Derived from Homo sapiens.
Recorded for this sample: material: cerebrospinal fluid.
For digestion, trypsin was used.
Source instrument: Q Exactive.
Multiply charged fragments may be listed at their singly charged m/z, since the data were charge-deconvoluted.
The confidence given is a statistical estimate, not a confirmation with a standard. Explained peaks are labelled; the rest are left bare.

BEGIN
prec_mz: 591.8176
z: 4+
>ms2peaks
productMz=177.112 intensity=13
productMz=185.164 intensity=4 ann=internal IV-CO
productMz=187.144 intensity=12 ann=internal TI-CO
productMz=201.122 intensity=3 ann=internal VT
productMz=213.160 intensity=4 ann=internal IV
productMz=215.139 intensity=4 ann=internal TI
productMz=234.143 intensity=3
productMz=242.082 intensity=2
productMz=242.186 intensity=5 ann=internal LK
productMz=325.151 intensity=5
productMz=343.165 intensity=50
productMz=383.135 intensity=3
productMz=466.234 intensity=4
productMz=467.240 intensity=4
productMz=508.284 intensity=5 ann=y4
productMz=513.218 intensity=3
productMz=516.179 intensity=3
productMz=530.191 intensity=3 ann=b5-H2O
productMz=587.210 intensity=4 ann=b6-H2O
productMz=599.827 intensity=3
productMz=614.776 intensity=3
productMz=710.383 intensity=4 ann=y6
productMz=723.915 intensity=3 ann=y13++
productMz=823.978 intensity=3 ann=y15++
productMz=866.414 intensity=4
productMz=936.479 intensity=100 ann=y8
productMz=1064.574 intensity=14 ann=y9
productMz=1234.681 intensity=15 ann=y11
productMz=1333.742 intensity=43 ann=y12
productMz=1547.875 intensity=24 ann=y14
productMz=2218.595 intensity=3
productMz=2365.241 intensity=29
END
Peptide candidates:
* EASMEGIVTIVGLKPETTYAVR - good
Molecular formula: C104H174N26O34S; Monoisotopic mass: 2363.2406 Da; Precursor mass error: +0.3 ppm; Explained intensity: 66%; Backbone bonds with an ion: 9 of 21; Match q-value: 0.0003; Protein: Neural cell adhesion molecule 1 (NCAM1, P13591); Protein's organism: Homo sapiens; Observed mass: 2363.241 Da; Order not fixed by the main ion series: E1-I7, G12-L13, P15-E16, Y19-R22